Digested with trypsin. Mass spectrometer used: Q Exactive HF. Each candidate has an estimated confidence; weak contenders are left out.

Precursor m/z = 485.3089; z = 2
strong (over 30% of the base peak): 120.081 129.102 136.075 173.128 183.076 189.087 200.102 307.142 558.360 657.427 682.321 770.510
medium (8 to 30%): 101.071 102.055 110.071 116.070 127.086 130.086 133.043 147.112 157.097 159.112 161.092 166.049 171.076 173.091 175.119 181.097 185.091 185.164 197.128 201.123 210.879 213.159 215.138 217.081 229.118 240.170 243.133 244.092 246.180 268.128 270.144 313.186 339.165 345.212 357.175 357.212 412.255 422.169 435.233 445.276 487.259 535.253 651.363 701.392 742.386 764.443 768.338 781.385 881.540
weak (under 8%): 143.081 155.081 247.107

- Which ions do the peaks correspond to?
  147.112	y1 +K
246.180	y2 +V
445.276	y4 +AQ
558.360	y5 +I
657.427	y6 +V
770.510	y7 +I
200.102	b2 +AQ
313.186	b3 +I
412.255	b4 +V
129.102	y1-H2O
130.086	y1-NH3
357.212	y3-NH3
881.540	y8-NH3
183.076	b2-NH3
101.071	Imm-Q

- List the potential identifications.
  AQIVIAQVK - almost certain
Further peaks fit a co-eluting peptide: TSVFLDC[+57.0215]K (2+), giving b2 189.087, y2 307.142, y3 422.169, y4 535.253, y5 682.321, y6 781.385